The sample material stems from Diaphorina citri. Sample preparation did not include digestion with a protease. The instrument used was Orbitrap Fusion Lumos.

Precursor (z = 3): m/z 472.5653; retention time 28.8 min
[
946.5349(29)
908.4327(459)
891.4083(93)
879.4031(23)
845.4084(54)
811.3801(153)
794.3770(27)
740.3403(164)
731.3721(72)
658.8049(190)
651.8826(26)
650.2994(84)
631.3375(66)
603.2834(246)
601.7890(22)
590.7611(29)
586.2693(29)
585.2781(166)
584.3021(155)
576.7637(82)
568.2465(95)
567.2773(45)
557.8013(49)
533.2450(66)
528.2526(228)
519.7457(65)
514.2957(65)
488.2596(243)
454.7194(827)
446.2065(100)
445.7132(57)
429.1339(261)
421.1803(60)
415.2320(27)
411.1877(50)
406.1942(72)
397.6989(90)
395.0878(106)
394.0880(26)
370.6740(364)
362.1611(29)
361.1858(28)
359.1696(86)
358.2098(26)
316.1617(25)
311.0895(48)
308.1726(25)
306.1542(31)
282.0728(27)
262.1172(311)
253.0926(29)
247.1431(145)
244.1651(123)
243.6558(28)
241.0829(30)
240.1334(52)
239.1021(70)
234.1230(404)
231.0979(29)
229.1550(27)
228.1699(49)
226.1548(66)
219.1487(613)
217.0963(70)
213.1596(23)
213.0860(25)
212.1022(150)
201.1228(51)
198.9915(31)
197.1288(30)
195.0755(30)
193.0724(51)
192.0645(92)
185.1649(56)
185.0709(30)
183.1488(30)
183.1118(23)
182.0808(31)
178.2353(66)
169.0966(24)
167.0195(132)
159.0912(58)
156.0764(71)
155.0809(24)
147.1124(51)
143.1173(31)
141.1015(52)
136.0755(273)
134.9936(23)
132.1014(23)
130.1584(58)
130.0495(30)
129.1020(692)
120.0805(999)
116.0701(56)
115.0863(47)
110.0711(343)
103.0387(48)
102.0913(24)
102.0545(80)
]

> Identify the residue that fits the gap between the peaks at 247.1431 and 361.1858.
The gap comes to 114.0427. The residue that fits is asparagine (N), residue mass 114.0429.

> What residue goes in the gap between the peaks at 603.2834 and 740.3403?
For a gap of 137.0569, the match is histidine (H), with residue mass 137.0589.

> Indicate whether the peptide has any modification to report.
No, none.

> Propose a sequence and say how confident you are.
1. VFNFPAHDGAARN (secure)

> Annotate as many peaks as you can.
- Imm-H, 110.0711
- Imm-F, 120.0805
- internal PA-CO, 141.1015
- internal PA, 169.0966
- a2, 219.1487
- internal FN-CO, 234.1230
- b2, 247.1431
- internal HD, 253.0926
- internal FN, 262.1172
- internal PAH, 306.1542
- internal NFP, 359.1696
- b3, 361.1858
- y7-NH3++, 362.1611
- y7++, 370.6740
- y8++, 406.1942
- internal PAHD, 421.1803
- y9-H2O++, 445.7132
- y9-NH3++, 446.2065
- y9++, 454.7194
- y5, 488.2596
- b10-H2O++, 519.7457
- y10++, 528.2526
- y11-NH3++, 576.7637
- y11++, 585.2781
- y6, 603.2834
- y12-NH3++, 650.2994
- y12++, 658.8049
- y7, 740.3403
- y8, 811.3801
- y9-NH3, 891.4083
- y9, 908.4327

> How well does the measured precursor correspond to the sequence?
From the calculated m/z, 472.5653, an error of -0.1 ppm follows.

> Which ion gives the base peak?
m/z 120.0805 = Imm-F; the immonium ion of phenylalanine.

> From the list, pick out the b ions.
b2 and b3.